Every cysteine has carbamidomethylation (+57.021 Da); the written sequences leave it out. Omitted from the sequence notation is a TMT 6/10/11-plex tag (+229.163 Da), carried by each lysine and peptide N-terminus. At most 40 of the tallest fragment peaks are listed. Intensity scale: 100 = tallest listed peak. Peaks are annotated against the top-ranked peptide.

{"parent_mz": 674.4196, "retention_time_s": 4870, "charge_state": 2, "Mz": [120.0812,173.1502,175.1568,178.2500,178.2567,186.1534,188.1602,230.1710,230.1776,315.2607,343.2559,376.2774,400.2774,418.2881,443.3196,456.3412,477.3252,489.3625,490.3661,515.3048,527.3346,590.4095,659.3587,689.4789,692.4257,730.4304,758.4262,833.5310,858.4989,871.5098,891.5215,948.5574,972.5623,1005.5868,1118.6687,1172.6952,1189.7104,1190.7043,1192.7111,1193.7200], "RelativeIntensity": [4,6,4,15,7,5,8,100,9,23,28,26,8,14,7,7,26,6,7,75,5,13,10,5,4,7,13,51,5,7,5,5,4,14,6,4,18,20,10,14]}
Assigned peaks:
  376.2774 y1
  477.3252 y2
  590.4095 y3
  833.5310 y6
  948.5574 y7
  400.2774 b2
  515.3048 b3
  758.4262 b6
  871.5098 b7
  972.5623 b8
  730.4304 a6
  230.1710 whole tag
Call: GIDVGSLTK, strong; else IGDVGSLTK, very weak
The order of two neighbouring residues is in doubt.
Explained intensity: 56%; Backbone bonds with an ion: 5 of 8; Precursor neutral mass: 1346.825 Da

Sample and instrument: The biological source of the sample is Desulfitobacterium hafniense DCB-2. Recorded for this sample: strain: DCB-2; material: cells; extract: OFF-Gel peptide fraction; fraction: 06. Enzyme used for proteolysis: trypsin. Tandem mass spectra were obtained on Orbitrap Fusion Lumos by means of HCD fragmentation.